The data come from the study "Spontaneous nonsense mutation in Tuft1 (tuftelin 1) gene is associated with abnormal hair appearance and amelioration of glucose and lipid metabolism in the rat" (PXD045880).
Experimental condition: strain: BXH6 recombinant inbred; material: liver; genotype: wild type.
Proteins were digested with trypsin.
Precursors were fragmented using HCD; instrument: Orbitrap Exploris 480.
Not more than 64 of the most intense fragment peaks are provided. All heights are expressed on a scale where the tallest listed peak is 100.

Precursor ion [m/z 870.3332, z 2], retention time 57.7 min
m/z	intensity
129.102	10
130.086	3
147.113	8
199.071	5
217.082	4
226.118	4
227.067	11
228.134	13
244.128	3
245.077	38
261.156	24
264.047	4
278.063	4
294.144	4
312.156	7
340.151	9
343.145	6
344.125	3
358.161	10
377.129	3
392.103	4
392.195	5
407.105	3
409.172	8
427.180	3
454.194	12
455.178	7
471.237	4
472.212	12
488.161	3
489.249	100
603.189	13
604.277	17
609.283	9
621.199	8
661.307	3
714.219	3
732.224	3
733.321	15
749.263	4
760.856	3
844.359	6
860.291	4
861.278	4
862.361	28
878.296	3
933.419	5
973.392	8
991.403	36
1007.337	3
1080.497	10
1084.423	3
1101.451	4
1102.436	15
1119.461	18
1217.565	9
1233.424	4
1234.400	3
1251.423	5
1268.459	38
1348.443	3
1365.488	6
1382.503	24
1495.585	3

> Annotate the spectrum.
y1 +K = 147.113, y2 +N = 261.156, y3 +M = 392.195, y4 +P = 489.249, y5 +D = 604.277, y6 +E = 733.321, y7 +E = 862.361, y8 +E = 991.403, y9 +Q = 1119.461, y10 +C[Methylthio] = 1268.459, y11 +N = 1382.503, y12 +L = 1495.585, b2 +ED = 245.077, b3 +L = 358.161, b5 +NC[Methylthio] = 621.199, b6 +Q = 749.263, b7 +E = 878.296, b8 +E = 1007.337, b10 +ED = 1251.423, y1-H2O = 129.102, y1-NH3 = 130.086, y2-NH3 = 244.128, y4-H2O = 471.237, y8-H2O = 973.392, y9-H2O = 1101.451, y9-NH3 = 1102.436, b2-H2O = 227.067, b3-H2O = 340.151, b4-H2O = 454.194, b4-NH3 = 455.178, b5-H2O = 603.189, b7-H2O = 860.291, b7-NH3 = 861.278, a2 = 217.082, internal LN = 228.134, internal NC[Methylthio] = 264.047, internal C[Methylthio]Q = 278.063, internal PMN = 343.145, internal DPM = 344.125, internal LNC[Methylthio] = 377.129, internal NC[Methylthio]Q = 392.103, internal C[Methylthio]QE = 407.105

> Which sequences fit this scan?
EDLNC[Methylthio]QEEEDPMNK
Posterior probability: 0.99

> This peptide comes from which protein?
Eukaryotic translation initiation factor 3 subunit G (Eif3g, Q5RK09), residues 135 to 148.

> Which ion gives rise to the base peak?
The signal at m/z 489.249 is annotated y4: the last 4 residues (PMNK), charge 1+.

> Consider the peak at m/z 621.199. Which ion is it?
The peak at m/z 621.199 comes from b5, that is, the first 5 residues (EDLNC), charge 1+.

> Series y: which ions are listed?
y1, y2, y3, y4, y5, y6, y7, y8, y9, y10, y11 and y12.